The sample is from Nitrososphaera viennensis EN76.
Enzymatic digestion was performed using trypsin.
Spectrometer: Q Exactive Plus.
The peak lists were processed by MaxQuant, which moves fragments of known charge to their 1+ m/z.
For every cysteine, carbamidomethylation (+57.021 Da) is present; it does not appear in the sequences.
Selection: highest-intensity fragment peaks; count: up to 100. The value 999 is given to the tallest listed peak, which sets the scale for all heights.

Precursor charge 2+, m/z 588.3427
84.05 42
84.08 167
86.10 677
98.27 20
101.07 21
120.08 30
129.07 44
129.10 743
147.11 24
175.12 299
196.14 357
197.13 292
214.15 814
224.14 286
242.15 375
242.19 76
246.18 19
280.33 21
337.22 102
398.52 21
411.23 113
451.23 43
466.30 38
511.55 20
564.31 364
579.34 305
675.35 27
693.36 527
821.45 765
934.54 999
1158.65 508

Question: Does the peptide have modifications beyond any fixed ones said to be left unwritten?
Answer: No reportable modification.

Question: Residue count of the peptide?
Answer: Its length is 9 residues.

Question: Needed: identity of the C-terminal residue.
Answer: R, that is, arginine.

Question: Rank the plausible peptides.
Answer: QIIKEIFER [0.99]

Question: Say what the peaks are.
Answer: 934.54 is y7, 214.15 is a2, 821.45 is y6, 86.10 is imm(L/I), 693.36 is y5, 242.15 is b2, 564.31 is y4, 579.34 is prec-H2O 2+, 175.12 is y1, 224.14 is b2-H2O, 84.08 is imm(K-NH3), 411.23 is y6 2+, 337.22 is b3-H2O, 242.19 is internal IK, 451.23 is y3, 84.05 is imm(E-H2O), 466.30 is b4-NH3, 120.08 is imm(F), 675.35 is y5-H2O, 101.07 is a1

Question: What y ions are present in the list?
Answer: y1, y3, y4, y5, y6 and y7.

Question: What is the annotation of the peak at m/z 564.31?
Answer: m/z 564.31 is identified as y4, representing the last 4 residues (IFER), charge 1+.

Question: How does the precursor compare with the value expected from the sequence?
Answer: Since the calculated m/z is 588.3428, the error works out to -0.1 ppm.